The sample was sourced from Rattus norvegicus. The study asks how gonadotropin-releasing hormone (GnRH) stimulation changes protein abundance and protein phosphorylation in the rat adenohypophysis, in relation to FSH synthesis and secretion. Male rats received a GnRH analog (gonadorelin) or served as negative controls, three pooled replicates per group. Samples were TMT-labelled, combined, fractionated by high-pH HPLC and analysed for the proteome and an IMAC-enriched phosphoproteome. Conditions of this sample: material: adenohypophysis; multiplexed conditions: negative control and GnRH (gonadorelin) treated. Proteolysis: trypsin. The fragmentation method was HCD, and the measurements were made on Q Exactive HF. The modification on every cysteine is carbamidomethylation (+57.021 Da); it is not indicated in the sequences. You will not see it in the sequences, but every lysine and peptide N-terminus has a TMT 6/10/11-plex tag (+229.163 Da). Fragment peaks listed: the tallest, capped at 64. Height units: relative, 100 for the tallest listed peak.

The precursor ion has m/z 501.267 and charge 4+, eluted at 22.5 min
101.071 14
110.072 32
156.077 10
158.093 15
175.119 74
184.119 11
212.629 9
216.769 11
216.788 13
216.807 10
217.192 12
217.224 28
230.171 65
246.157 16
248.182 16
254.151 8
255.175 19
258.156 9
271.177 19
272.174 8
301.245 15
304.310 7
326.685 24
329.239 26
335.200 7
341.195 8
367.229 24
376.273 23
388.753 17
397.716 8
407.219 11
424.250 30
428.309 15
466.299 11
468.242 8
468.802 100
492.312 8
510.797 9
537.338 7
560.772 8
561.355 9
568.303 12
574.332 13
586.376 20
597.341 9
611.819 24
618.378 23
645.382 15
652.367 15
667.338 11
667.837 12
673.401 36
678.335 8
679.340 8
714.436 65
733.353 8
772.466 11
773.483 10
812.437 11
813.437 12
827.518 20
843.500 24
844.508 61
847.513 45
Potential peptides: {"HGLDQSDEDFKPR": 0.99}
Modifications: only the fixed ones
Bond coverage: 9 of 12
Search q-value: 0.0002
Interpreted peaks:
y1: 175.119
intact tag: 230.171
H immonium: 110.072
b2: 424.250
y8(2+): 611.819
b1: 367.229
b4(2+): 326.685
y4(2+): 388.753
y1-17: 158.093
b4: 652.367
Q immonium: 101.071
y9-17(2+) iso1: 667.837
y7(2+): 568.303
b1(2+): 184.119
y9-17(2+): 667.338
b2(2+): 212.629
y2: 272.174
y10(2+): 733.353
b3: 537.338